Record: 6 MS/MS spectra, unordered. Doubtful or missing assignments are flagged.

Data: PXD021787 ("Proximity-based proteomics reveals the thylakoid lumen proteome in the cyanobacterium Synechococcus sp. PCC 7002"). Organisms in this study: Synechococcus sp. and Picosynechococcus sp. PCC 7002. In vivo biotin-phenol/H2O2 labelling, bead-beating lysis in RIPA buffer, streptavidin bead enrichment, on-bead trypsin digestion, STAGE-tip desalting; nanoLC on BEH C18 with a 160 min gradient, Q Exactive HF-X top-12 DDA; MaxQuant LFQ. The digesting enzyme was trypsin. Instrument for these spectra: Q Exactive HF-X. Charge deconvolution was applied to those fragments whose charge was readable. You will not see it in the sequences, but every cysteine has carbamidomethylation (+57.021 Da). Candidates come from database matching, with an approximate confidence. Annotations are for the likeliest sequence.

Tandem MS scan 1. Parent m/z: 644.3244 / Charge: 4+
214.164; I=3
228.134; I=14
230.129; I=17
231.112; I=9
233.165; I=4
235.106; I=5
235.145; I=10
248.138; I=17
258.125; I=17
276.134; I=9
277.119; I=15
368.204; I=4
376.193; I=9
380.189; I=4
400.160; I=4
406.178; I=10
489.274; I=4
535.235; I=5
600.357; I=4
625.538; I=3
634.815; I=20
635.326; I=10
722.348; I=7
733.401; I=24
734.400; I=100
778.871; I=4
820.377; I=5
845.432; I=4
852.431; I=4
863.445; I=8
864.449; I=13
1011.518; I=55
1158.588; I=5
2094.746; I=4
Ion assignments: [(820.377, "y6"), (722.348, "y12²⁺"), (778.871, "y13²⁺ +I"), (852.431, "y14²⁺ +F"), (228.134, "b2 +LN")]
Possible identities:
#1 LNVSTENLFISQTAHVTM[+15.9949]PYHR, probability 0.60

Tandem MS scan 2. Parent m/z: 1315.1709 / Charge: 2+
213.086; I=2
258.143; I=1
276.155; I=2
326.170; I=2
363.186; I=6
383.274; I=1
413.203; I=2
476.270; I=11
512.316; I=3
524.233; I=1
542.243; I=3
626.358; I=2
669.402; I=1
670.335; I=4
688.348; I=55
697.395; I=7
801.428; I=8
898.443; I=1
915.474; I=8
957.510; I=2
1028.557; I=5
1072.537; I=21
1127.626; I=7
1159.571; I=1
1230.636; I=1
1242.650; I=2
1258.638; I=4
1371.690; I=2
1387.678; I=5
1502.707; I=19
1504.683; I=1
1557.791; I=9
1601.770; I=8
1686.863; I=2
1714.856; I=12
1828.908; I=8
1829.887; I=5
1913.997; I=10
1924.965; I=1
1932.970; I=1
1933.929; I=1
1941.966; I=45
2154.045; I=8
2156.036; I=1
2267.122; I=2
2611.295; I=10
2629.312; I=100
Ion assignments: [(276.155, "y2 +EK"), (363.186, "y3 +S"), (476.270, "y4 +L"), (688.348, "y6 +PD"), (801.428, "y7 +I"), (915.474, "y8 +N"), (1028.557, "y9 +L"), (1127.626, "y10 +V"), (1242.650, "y11 +D"), (1371.690, "y12 +E"), (1557.791, "y14 +SV"), (383.274, "b3 +RII"), (512.316, "b4 +E"), (626.358, "b5 +N"), (697.395, "b6 +A"), (957.510, "b8 +PY"), (1072.537, "b9 +D"), (1159.571, "b10 +S"), (1258.638, "b11 +V"), (1387.678, "b12 +E"), (1502.707, "b13 +D"), (1601.770, "b14 +V"), (1714.856, "b15 +L"), (1828.908, "b16 +N"), (1941.966, "b17 +I"), (2154.045, "b19 +PD"), (258.143, "y2-H2O"), (670.335, "y6-H2O"), (898.443, "y8-NH3"), (1924.965, "b17-NH3"), (669.402, "a6"), (1230.636, "a11"), (1686.863, "a15"), (1913.997, "a17"), (2629.312, "precursor"), (213.086, "internal PD"), (326.170, "internal IPD"), (413.203, "internal PDLS"), (542.243, "internal PDLSE")]
Possible identities:
#1 RIIENAPYDSVEDVLNIPDLSEK, probability 0.99
Precursor error: -0.4 ppm; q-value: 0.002; From protein: Photosystem II extrinsic protein U (psbU, P74765); Residues whose order the peaks leave open: R1-I3, P7-Y8, P18-D19, E22-K23

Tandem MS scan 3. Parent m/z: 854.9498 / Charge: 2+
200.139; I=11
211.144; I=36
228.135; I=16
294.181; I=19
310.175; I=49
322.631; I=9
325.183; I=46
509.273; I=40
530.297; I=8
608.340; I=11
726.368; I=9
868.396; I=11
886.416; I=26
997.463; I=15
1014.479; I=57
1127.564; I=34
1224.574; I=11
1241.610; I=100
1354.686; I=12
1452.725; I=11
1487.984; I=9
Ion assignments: none made
Possible identities: no peptide assigned

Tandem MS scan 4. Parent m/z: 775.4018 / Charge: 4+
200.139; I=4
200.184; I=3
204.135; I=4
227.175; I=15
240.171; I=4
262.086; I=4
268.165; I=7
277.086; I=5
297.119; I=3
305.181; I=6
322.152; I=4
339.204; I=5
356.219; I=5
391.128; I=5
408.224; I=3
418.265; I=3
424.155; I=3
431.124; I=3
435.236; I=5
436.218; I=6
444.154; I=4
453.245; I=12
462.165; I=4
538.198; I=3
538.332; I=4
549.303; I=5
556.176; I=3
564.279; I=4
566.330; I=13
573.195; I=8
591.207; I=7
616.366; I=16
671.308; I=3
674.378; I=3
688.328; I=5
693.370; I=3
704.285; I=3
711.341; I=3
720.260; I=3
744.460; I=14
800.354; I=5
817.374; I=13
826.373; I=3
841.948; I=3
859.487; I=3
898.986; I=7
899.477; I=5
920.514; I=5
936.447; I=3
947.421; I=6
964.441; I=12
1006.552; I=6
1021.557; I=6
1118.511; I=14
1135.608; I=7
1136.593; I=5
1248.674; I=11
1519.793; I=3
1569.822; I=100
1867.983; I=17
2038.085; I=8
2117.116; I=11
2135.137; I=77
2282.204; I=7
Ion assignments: [(204.135, "y2 +GK"), (305.181, "y3 +T"), (418.265, "y4 +L"), (616.366, "y6 +PT"), (744.460, "y7 +K"), (859.487, "y8 +D"), (1006.552, "y9 +F"), (1135.608, "y10 +E"), (1248.674, "y11 +L"), (693.370, "y12²⁺ +H"), (1569.822, "y14 +PS"), (841.948, "y15²⁺ +I"), (898.986, "y16²⁺ +N"), (1867.983, "y17 +A"), (2038.085, "y19 +GL"), (2135.137, "y20 +P"), (2282.204, "y21 +F"), (227.175, "b2 +LI"), (356.219, "b3 +E"), (688.328, "b6 +ANM[+15.9949]"), (817.374, "b7 +E"), (964.441, "b8 +F"), (1118.511, "b10 +PG"), (2117.116, "y20-H2O"), (671.308, "b6-NH3"), (800.354, "b7-NH3"), (947.421, "b8-NH3"), (936.447, "a8"), (262.086, "internal NM[+15.9949]"), (268.165, "internal PGL"), (277.086, "internal M[+15.9949]E"), (322.152, "internal PSH"), (339.204, "internal PGLA"), (391.128, "internal NM[+15.9949]E"), (424.155, "internal M[+15.9949]EF"), (435.236, "internal IPSH"), (453.245, "internal PGLAN"), (462.165, "internal EANM[+15.9949]"), (538.198, "internal NM[+15.9949]EF"), (564.279, "internal PSHLE"), (566.330, "internal PGLANI"), (711.341, "internal PSHLEF")]
Possible identities:
#1 LIEANM[+15.9949]EFPGLANIPSHLEFDKPTLTGK, probability 0.99
Precursor error: -0.4 ppm; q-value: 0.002; From protein: Small ribosomal subunit protein uS4 (rpsD, B1XI84); Residues whose order the peaks leave open: A4-M6, P15-S16, P23-T24, G27-K28

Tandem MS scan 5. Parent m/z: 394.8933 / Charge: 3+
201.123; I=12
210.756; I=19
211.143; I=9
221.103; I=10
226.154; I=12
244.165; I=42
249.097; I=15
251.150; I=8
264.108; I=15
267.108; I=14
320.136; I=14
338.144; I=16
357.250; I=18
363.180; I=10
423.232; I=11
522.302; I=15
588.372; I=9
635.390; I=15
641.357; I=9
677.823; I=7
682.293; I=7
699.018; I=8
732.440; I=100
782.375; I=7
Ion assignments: [(423.232, "y3 +TFR"), (522.302, "y4 +V"), (635.390, "y5 +L"), (732.440, "y6 +P"), (320.136, "internal AEH-H2O"), (338.144, "internal AEH")]
Possible identities:
#1 LAEHPLVTFR, probability 0.85
Precursor error: +2.0 ppm; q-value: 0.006; From protein: Methylenetetrahydrofolate--tRNA-(uracil-5-)-methyltransferase TrmFO (trmFO, B1XK17); Residues whose order the peaks leave open: L1-H4, T8-R10

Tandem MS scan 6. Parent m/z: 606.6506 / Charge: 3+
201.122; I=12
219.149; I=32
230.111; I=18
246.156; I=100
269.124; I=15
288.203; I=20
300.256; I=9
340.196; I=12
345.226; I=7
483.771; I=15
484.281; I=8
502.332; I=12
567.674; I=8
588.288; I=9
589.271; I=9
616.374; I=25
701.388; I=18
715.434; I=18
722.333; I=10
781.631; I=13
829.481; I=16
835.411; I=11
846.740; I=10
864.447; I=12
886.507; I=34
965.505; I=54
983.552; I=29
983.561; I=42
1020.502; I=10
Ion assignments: none made
Possible identities: not identified